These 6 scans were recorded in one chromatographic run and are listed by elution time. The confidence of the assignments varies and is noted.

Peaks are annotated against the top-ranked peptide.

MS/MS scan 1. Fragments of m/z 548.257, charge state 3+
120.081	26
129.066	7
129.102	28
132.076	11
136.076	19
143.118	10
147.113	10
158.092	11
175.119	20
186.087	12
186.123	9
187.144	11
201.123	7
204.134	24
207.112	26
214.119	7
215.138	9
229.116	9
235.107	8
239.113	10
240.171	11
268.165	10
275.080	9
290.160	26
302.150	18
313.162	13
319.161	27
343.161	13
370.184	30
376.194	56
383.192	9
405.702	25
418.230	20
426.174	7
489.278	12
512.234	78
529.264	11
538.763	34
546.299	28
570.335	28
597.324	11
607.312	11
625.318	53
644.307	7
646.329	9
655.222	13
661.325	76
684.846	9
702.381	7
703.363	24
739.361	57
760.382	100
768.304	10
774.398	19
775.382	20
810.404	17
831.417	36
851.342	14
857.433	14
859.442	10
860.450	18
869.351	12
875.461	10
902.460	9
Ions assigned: 175.119 (y1 +R) | 376.194 (y4 +GSG) | 489.278 (y5 +I) | 546.299 (y6 +G) | 661.325 (y7 +N(+0.98)) | 875.461 (y9 +TL) | 684.846 (y14 2+) | 275.080 (b2 +NC(+57.02)) | 655.222 (b6) | 768.304 (b7 +I) | 869.351 (b8 +T) | 158.092 (y1-NH3) | 851.342 (b8-H2O) | 426.174 (b8-H2O 2+) | 343.161 (int(N(+0.98)GIG))
Call: NC(+57.02)ADHGITLN(+0.98)GIGSGR
P(correct): 99%

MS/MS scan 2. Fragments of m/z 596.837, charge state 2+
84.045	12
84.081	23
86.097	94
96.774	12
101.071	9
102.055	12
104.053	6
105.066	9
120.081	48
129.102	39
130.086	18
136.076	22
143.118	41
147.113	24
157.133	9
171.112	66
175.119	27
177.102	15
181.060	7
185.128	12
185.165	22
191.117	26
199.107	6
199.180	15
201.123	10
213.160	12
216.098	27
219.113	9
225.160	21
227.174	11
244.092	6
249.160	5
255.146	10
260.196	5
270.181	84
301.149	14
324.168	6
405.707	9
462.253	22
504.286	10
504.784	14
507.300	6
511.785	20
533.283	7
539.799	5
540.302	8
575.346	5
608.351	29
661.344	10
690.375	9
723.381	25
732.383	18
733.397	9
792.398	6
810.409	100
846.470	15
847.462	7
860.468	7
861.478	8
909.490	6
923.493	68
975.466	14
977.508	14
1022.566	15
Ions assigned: 175.119 (y1 +R) | 507.300 (y3 +FK(+57.02)) | 608.351 (y4 +T) | 723.381 (y5 +D) | 810.409 (y6 +S) | 405.707 (y6 2+) | 923.493 (y7 +L) | 462.253 (y7 2+) | 1022.566 (y8 +V) | 511.785 (y8 2+) | 171.112 (b2 +GL) | 270.181 (b3 +V) | 792.398 (y6-H2O) | 143.118 (a2) | 185.165 (int(LV-CO)) | 201.123 (int(LS)) | 213.160 (int(LV)) | 86.097 (imm. L/I) | 120.081 (imm. F)
Call: GLVLSDTFK(+57.02)R
P(correct): 75%

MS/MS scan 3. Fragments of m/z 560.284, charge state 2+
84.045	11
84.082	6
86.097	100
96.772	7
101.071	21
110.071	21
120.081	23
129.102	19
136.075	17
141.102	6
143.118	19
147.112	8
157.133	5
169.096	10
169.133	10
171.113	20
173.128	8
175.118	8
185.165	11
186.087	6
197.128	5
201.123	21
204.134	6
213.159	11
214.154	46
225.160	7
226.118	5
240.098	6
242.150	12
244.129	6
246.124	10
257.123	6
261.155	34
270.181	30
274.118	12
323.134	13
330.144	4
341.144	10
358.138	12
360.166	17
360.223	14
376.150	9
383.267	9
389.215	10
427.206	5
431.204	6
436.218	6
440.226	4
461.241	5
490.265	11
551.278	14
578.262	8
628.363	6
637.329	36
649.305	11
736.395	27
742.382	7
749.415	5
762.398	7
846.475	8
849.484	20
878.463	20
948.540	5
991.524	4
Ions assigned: 360.166 (y3 +HGF) | 431.204 (y4 +A) | 578.262 (y5 +F) | 649.305 (y6 +A) | 762.398 (y7 +L) | 186.087 (b2 +QG) | 257.123 (b3 +A) | 240.098 (b3-NH3) | 341.144 (b4-NH3) | 742.382 (b8-H2O) | 440.226 (b9-H2O 2+) | 101.071 (a1) | 551.278 (p-H2O 2+) | 427.206 (int(AFAH)) | 84.045 (imm. Q-NH3) | 86.097 (imm. L/I) | 110.071 (imm. H) | 120.081 (imm. F)
Call: QGATLAFAHGF
P(correct): 95%

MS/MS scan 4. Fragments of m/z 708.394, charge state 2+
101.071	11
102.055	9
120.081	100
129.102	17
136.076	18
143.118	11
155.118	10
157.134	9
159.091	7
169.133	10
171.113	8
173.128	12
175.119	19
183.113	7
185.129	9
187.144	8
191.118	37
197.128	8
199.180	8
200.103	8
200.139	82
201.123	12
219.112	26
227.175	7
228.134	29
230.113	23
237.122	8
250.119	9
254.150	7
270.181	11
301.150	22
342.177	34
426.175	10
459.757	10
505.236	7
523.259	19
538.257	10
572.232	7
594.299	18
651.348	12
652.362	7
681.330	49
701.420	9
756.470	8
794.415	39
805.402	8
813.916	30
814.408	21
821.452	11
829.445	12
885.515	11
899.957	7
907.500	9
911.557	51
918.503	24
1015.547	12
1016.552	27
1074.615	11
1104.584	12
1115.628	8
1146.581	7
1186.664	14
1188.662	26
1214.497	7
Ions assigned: 175.119 (y1 +R) | 756.470 (y8) | 885.515 (y9 +E) | 1016.552 (y10 +M) | 1115.628 (y11 +V) | 1186.664 (y12 +A) | 230.113 (b2 +TQ) | 301.150 (b3 +A) | 101.071 (imm. Q) | 102.055 (imm. E)
Call: TQAVMEALVAGGLR
P(correct): 70%

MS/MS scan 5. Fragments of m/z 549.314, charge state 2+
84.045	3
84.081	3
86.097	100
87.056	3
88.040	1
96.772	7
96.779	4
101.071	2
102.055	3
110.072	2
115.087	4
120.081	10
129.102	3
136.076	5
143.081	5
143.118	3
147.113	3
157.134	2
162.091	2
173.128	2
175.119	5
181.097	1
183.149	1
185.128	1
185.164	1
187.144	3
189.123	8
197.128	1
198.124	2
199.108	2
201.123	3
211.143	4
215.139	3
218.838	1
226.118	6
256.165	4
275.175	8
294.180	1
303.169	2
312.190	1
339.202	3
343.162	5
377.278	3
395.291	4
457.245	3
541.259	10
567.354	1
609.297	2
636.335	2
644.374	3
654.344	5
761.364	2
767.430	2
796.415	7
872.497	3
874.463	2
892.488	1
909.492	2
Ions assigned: 189.123 (y2 +IG) | 644.374 (y6) | 143.081 (b2 +AA) | 256.165 (b3 +L) | 567.354 (b6 +PTI) | 796.415 (b8 +ND) | 909.492 (b9 +L) | 892.488 (b9-NH3) | 115.087 (a2) | 157.134 (int(AL-CO)) | 181.097 (int(PT-H2O)) | 183.149 (int(LP-CO)) | 185.128 (int(AL)) | 187.144 (int(TI-CO)) | 197.128 (int(TI-H2O)) | 199.108 (int(PT)) | 211.143 (int(LP)) | 215.139 (int(TI)) | 294.180 (int(LPT-H2O)) | 312.190 (int(LPT)) | 343.162 (int(IND)) | 541.259 (int(PTIND)) | 654.344 (int(PTINDL)) | 86.097 (imm. L/I) | 87.056 (imm. N) | 88.040 (imm. D)
Call: AALPTINDLIG
P(correct): 50%

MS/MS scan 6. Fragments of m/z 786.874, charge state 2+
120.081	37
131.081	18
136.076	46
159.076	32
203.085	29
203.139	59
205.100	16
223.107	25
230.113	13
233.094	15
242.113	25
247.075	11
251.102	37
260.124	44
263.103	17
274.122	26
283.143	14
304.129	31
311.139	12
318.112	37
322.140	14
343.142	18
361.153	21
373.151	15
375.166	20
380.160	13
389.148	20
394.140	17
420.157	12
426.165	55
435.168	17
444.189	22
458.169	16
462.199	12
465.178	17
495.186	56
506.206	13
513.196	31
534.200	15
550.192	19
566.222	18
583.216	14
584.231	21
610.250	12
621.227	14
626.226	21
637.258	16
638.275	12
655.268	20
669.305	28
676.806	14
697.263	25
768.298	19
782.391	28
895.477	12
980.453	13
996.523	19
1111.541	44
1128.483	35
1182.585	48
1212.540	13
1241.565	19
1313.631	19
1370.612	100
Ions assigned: none
Call: no confident match

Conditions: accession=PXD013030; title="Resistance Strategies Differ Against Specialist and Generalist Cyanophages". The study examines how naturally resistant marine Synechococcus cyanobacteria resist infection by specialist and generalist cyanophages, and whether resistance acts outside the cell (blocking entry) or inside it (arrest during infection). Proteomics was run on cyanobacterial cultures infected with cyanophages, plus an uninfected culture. The sample: organism: Synechococcus; treatment: cyanophage infection. The peptides result from digestion with trypsin. Recorded with HCD fragmentation (instrument: Q Exactive).